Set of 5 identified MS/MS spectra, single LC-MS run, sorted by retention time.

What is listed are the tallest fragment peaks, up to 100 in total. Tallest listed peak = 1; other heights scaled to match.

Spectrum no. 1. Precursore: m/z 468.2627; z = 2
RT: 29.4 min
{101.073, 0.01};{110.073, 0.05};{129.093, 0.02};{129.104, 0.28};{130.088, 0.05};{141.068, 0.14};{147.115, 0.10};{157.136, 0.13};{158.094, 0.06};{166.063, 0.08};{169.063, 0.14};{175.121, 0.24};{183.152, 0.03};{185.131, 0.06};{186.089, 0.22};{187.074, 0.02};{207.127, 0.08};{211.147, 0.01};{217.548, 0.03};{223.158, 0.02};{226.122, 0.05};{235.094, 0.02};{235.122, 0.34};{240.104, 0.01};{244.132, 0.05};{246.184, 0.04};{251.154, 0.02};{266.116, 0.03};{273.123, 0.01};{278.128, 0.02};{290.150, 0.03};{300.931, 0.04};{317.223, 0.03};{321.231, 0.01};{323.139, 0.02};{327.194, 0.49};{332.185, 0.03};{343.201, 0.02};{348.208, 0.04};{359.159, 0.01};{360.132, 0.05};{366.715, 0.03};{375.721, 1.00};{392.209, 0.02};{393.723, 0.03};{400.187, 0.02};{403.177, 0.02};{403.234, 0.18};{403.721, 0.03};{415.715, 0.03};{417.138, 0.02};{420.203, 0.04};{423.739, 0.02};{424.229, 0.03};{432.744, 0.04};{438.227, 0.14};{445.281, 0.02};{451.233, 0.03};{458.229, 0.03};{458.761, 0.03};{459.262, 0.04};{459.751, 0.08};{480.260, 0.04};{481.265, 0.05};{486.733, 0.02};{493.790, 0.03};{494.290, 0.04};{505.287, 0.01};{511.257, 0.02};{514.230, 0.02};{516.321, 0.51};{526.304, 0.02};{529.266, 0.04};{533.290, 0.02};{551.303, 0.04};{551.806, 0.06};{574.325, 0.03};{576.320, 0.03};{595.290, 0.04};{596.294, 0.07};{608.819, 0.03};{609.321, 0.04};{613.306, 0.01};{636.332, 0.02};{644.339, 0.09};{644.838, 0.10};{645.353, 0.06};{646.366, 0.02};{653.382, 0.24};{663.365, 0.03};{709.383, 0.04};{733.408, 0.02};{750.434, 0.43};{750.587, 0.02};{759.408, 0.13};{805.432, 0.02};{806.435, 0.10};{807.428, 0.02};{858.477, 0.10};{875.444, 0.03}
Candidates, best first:
1. ANPHILDR: 0.99
Bonds covered: 7 of 7; Measured neutral mass: 934.511 Da
Marked peaks: 110.073 = imm(H), 158.094 = a2, 169.063 = b2-NH3, 175.121 = y1, 186.089 = b2, 207.127 = PH-CO internal, 223.158 = HI-CO internal, 235.122 = PH internal, 251.154 = HI internal, 266.116 = b3-NH3, 273.123 = y2-NH3, 290.150 = y2, 327.194 = y5^2, 348.208 = PHI internal, 366.715 = y6-H2O^2, 375.721 = y6^2, 392.209 = a4, 403.177 = b4-NH3, 403.234 = y3, 420.203 = b4, 423.739 = y7-H2O^2, 424.229 = y7-NH3^2, 432.744 = y7^2, 459.751 = p-NH3^2, 516.321 = y4, 533.290 = b5, 576.320 = PHILD internal, 653.382 = y5, 733.408 = y6-NH3, 750.434 = y6
Probable second peptide in the scan: IADDKVNAEQAVK (3+), giving 147.115 = y1, 185.131 = b2, 246.184 = y2, 317.223 = y3, 445.281 = y4, 574.325 = y5, 759.408 = y7, 858.477 = y8

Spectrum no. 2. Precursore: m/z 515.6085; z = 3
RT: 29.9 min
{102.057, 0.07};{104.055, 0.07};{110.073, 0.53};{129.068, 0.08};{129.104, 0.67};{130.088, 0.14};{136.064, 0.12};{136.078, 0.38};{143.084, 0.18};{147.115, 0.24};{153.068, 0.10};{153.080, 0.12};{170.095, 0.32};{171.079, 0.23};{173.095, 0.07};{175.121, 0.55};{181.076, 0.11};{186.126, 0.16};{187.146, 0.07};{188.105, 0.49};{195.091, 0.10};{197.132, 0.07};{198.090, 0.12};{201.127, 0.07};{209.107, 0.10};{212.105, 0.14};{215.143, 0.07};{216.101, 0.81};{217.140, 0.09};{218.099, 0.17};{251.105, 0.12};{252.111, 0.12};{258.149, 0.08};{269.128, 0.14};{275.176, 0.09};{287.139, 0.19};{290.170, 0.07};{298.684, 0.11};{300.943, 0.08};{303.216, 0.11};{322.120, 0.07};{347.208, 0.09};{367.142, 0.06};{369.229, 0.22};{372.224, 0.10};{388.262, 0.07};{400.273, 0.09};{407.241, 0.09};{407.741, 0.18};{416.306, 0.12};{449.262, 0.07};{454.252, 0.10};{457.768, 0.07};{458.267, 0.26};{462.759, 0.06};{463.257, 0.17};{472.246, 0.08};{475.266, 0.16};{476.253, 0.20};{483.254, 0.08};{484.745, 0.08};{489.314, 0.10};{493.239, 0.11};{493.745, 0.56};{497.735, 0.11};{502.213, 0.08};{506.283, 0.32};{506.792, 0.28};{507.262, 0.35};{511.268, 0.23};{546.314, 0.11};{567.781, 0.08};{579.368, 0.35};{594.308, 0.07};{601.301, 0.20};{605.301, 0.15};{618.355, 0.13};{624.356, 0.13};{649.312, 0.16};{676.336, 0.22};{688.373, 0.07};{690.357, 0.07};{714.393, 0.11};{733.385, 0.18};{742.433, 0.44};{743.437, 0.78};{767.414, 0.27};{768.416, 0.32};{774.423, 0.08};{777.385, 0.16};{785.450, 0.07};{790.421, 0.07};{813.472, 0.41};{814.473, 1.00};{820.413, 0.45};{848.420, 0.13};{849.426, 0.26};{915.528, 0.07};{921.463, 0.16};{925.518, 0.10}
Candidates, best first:
1. GKNPNITSDETLQK: 0.90
Bonds covered: 10 of 13; Taxon: Leuconostoc gelidum; Measured neutral mass: 1543.804 Da
Marked peaks: 102.057 = imm(E), 129.104 = y1-H2O, 130.088 = y1-NH3, 147.115 = y1, 186.126 = b2, 258.149 = y2-NH3, 275.176 = y2, 388.262 = y3, 489.314 = y4, 511.268 = b5, 618.355 = y5, 624.356 = b6, 733.385 = y6, 820.413 = y7, 921.463 = y8
Probable second peptide in the scan: NTAYYLKR (2+), giving 175.121 = y1, 216.101 = b2, 287.139 = b3, 303.216 = y2, 416.306 = y3, 579.368 = y4, 742.433 = y5, 813.472 = y6

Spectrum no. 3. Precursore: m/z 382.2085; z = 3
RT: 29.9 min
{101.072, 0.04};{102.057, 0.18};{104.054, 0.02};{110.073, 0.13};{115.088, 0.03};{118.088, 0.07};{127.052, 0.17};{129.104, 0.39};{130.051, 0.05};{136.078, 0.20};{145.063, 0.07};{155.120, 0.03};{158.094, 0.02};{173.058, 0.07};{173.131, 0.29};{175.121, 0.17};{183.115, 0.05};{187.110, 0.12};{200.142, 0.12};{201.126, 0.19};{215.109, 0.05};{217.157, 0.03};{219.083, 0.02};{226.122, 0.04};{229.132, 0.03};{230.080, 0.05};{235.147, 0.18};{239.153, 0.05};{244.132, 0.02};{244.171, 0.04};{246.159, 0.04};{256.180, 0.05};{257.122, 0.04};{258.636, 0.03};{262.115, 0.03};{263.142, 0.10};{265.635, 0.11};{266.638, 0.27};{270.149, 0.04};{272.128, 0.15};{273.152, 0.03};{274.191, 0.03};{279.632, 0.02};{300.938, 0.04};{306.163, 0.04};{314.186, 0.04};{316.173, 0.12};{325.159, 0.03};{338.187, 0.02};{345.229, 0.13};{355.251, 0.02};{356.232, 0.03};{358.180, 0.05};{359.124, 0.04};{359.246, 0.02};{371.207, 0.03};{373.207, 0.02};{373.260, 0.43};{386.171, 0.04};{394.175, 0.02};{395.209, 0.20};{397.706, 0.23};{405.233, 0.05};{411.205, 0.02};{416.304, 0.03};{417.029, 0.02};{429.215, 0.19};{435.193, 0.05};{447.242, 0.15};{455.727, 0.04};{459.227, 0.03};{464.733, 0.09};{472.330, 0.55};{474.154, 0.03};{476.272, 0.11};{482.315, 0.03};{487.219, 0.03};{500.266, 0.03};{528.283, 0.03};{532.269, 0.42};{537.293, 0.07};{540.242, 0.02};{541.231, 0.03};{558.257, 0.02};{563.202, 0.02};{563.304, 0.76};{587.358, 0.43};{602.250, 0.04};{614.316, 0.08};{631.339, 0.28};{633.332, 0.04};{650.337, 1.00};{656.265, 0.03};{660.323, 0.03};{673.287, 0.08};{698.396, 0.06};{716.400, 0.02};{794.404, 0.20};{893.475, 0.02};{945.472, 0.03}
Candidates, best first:
1. AKNDEDVRVV: 0.99
Bonds covered: 9 of 9; Taxon: Leuconostoc gelidum; Measured neutral mass: 1143.604 Da
Marked peaks: 102.057 = imm(E), 118.088 = y1, 183.115 = b2-NH3, 200.142 = b2, 215.109 = b4^2, 217.157 = y2, 279.632 = b5^2, 314.186 = b3, 355.251 = y3-H2O, 356.232 = y3-NH3, 359.124 = NDE internal, 371.207 = DVR internal, 373.260 = y3, 411.205 = b4-H2O, 429.215 = b4, 455.727 = b8-H2O^2, 464.733 = b8^2, 472.330 = y4, 474.154 = NDED internal, 487.219 = KNDE internal, 528.283 = y9-H2O^2, 537.293 = y9^2, 540.242 = b5-H2O, 541.231 = b5-NH3, 558.257 = b5, 587.358 = y5, 656.265 = b6-NH3, 673.287 = b6, 698.396 = y6-H2O, 716.400 = y6, 945.472 = y8

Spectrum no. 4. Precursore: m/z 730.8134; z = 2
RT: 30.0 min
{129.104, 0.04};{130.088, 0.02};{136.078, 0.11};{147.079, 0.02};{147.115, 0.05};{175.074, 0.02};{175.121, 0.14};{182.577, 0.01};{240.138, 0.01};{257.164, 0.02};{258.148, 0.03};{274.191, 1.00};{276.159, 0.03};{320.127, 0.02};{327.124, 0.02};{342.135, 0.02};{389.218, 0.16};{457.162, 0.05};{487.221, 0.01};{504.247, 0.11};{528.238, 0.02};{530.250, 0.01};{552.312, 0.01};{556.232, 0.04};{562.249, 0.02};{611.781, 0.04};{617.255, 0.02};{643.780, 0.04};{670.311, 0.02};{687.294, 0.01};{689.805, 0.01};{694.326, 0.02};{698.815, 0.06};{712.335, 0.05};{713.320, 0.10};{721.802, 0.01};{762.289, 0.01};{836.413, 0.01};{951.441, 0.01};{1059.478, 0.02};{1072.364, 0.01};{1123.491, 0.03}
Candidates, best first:
1. SSYGDDHM[+15.9949]YIEK: 0.99
Bonds covered: 10 of 11; Measured neutral mass: 1459.612 Da
Marked peaks: 129.104 = y1-H2O, 130.088 = y1-NH3, 136.078 = imm(Y), 147.079 = a2, 147.115 = y1, 175.074 = b2, 258.148 = y2-H2O, 276.159 = y2, 320.127 = b3-H2O, 530.250 = y9-CH4SO^2, 552.312 = y4, 562.249 = y9^2, 611.781 = y10-CH4SO^2, 643.780 = y10^2, 687.294 = y11^2, 698.815 = p-CH4SO^2, 721.802 = p-H2O^2, 762.289 = b7, 836.413 = y6, 951.441 = y7, 1072.364 = b9, 1123.491 = y9

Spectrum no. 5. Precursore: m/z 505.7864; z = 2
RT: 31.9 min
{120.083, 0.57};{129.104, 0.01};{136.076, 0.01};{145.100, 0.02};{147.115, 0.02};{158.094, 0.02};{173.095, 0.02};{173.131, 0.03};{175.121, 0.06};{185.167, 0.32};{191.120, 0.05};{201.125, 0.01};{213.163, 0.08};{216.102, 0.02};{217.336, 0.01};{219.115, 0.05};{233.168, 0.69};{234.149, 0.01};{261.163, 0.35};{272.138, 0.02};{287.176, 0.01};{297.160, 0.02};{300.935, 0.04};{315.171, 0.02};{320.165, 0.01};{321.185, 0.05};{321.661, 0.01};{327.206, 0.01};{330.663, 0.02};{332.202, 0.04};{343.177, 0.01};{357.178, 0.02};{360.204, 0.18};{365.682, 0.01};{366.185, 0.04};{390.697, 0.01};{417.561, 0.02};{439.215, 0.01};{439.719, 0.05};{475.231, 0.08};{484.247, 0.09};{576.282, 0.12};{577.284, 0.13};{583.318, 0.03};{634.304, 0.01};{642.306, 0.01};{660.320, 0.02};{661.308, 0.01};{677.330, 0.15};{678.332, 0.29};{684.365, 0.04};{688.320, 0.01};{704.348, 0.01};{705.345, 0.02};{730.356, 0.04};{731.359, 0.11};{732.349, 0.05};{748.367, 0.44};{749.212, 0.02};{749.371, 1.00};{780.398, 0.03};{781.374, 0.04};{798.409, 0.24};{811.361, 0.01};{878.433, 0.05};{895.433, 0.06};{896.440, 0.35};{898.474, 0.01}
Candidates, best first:
1. LVNTVYSSK: 0.90
Bonds covered: 7 of 8; Measured neutral mass: 1009.558 Da
Marked peaks: 129.104 = y1-H2O, 136.076 = imm(Y), 147.115 = y1, 185.167 = a2, 213.163 = b2, 234.149 = y2, 321.185 = y3, 327.206 = b3, 484.247 = y4, 583.318 = y5, 684.365 = y6, 780.398 = y7-H2O, 798.409 = y7
Probable second peptide in the scan: IFATTDANR (2+), giving 175.121 = y1, 261.163 = b2, 332.202 = b3, 360.204 = y3, 475.231 = y4, 576.282 = y5, 677.330 = y6, 748.367 = y7, 895.433 = y8

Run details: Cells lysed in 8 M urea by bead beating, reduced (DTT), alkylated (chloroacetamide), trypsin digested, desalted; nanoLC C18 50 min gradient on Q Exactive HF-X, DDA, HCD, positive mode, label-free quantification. Conditions of this sample: material: bacterial cells; medium: meat simulation medium; time: exponential growth phase. For digestion, trypsin was used. Instrument: Q Exactive HF-X; fragmentation: HCD.